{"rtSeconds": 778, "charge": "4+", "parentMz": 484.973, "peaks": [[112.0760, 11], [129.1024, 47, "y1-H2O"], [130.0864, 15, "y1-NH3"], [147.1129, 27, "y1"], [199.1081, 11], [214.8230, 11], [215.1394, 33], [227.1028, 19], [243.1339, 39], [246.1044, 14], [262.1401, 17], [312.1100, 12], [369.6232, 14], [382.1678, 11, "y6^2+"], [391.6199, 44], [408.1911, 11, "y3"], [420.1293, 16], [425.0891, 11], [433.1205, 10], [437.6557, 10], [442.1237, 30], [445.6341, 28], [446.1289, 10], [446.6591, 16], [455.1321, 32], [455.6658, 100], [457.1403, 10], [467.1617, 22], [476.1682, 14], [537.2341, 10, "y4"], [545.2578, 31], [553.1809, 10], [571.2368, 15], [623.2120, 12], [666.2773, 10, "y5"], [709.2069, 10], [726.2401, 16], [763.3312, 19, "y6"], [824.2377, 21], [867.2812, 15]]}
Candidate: DHEHTSIKPEPEETC[+57.0215]K (90%)
Mods: carbamidomethylation on C15
Formula: C80H125N23O31S
Calculated mass: 1935.8633 Da
Intensity explained: 19%
Residues the ladder does not order: D1-E10, T14-C15

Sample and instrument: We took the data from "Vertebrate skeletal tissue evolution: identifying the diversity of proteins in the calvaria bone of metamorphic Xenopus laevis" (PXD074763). The sample originates from Xenopus laevis. Sample conditions: material: calvaria bone (frontoparietal); time: stage NF60 (metamorphic tadpole). Cleaved with trypsin. The measurements used Q Exactive HF-X as the mass spectrometer and HCD for fragmentation.